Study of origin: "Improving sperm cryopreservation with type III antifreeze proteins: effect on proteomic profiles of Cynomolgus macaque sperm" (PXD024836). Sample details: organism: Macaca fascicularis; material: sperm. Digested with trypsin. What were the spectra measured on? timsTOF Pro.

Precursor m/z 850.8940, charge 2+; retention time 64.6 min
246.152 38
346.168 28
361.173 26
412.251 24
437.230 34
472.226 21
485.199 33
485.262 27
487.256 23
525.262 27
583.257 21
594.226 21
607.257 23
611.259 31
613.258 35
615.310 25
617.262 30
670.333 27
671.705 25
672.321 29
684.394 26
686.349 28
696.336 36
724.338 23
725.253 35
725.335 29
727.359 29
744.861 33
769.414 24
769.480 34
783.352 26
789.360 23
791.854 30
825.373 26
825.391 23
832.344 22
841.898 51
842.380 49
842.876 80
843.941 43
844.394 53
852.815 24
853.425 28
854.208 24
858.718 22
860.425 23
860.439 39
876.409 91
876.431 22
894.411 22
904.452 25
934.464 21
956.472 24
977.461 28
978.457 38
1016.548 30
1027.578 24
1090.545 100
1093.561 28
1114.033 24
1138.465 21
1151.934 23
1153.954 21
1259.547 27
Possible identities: no reliable match